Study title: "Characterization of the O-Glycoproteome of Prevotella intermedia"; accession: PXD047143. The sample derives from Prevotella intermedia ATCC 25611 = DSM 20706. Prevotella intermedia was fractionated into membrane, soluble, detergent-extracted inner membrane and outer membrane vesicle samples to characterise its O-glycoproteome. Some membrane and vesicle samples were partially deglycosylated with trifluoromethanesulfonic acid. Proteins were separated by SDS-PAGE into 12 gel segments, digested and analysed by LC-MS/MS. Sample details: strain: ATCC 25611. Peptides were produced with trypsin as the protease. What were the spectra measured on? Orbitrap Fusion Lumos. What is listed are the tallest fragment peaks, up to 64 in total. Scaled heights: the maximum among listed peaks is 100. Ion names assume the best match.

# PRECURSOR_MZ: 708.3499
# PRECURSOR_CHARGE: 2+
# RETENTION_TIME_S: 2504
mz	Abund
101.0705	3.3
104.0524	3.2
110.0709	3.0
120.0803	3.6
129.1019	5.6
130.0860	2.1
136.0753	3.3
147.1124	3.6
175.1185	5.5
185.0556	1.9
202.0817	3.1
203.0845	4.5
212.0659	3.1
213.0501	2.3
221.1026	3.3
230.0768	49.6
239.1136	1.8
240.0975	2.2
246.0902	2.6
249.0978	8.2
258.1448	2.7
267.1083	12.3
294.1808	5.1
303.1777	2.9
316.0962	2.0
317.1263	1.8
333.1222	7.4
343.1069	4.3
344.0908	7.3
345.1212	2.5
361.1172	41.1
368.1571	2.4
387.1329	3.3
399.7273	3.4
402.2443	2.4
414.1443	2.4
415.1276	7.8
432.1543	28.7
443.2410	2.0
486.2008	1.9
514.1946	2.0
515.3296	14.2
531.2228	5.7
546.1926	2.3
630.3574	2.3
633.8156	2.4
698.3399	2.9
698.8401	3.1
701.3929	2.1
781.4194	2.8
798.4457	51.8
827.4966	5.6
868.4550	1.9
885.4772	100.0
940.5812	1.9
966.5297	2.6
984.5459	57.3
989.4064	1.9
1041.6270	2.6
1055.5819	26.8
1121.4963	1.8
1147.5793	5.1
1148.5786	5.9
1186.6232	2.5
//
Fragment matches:
immonium Q 101.0705
immonium M 104.0524
y1+ 175.1185
a2+ 202.0817
int(MA) 203.0845
b2-H2O+ 212.0659
b2-NH3+ 213.0501
b2+ 230.0768
int(NM) 246.0902
int(AVS) 258.1448
y2+ 303.1777
int(NMA) 317.1263
a3+ 333.1222
b3-H2O+ 343.1069
b3-NH3+ 344.0908
b3+ 361.1172
y7++ 399.7273
y3+ 402.2443
b4-H2O+ 414.1443
b4-NH3+ 415.1276
b4+ 432.1543
y8++ 443.2410
b5-NH3+ 514.1946
y4+ 515.3296
b5+ 531.2228
y5+ 630.3574
y6+ 701.3929
y7-NH3+ 781.4194
y7+ 798.4457
y8-NH3+ 868.4550
y8+ 885.4772
y9-H2O+ 966.5297
y9+ 984.5459
y10+ 1055.5819
y11+ 1186.6232
What it could be:
1. DNMAVSPADLVQR [0.99]
Mods: none
Theoretical neutral mass: 1414.6875 Da
Matched intensity: 82%
Bond coverage: 11 of 12
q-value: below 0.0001
Protein: Protein translocase subunit SecA (secA, A0A0T7APW0)
Position in protein: 280-292
Taxon: Prevotella intermedia
Observed mass: 1414.685 Da